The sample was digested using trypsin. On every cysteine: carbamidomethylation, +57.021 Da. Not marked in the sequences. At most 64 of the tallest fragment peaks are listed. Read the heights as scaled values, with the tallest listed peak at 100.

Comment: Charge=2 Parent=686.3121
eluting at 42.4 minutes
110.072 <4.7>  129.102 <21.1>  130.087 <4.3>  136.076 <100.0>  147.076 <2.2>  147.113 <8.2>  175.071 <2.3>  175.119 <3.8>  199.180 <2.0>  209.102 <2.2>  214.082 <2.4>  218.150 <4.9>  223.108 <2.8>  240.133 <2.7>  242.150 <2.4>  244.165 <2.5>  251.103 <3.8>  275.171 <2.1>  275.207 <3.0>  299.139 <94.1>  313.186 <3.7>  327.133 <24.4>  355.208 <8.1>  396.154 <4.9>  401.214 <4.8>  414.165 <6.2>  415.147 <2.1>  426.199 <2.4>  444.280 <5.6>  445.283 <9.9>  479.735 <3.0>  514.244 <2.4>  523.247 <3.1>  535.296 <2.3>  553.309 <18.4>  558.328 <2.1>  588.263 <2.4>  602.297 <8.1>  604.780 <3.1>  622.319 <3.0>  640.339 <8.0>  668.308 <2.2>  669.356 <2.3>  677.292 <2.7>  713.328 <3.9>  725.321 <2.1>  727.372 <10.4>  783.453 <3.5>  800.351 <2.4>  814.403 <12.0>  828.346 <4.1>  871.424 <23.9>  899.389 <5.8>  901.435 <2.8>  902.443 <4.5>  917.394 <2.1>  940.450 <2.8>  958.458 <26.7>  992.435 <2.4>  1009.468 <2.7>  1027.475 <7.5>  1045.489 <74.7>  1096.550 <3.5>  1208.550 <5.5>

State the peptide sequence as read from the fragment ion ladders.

Neutral precursor mass: 1370.610 Da, from m/z 686.3121 at charge 2+.

y ladder from the C-terminus, baseline water + proton = 19.018:
y1 147.113: +128.095 = K
y2 218.150: +71.037 = A
y3 355.208: +137.058 = H
y5 553.309: +198.101 = possibly P + T (order not shown)
y6 640.339: +87.030 = S
y7 727.372: +87.033 = S
y8 814.403: +87.031 = S
y9 871.424: +57.021 = G
y10 958.458: +87.034 = S
y11 1045.489: +87.031 = S
y12 1208.550: +163.061 = Y
Difference between MH+ and the last y ion: 163.07 = Y

With a proton (1.007) as the starting point, the b ladder from the N-terminus reads:
b2 327.133: +326.126 = a mass that would fit Y + Y
b3 414.165: +87.032 = S

These singly charged ions give only part of the sequence: YYSSGSSS[198.101 Da]HAK.

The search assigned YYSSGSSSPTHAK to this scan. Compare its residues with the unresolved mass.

PT weighs 198.100, for the gap of 198.101.
Its calculated mass is 1370.610 Da, and the precursor gives 1370.610.

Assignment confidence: 0.99
Marked peaks: Imm-H 110.072, y1-H2O 129.102, y1-NH3 130.087, Imm-Y 136.076, internal-SS-CO 147.076, y1 147.113, internal-SS 175.071, internal-HA 209.102, y2 218.150, internal-YS-CO 223.108, internal-YS 251.103, a2 299.139, b2 327.133, y3 355.208, b3-H2O 396.154, b3 414.165, y10^2+ 479.735, y11-H2O^2+ 514.244, y11^2+ 523.247, y5-H2O 535.296, y5 553.309, y12^2+ 604.780, y6 640.339, y7 727.372, y8 814.403, y9 871.424, y10-H2O 940.450, y10 958.458, y11-H2O 1027.475, y11 1045.489, y12 1208.550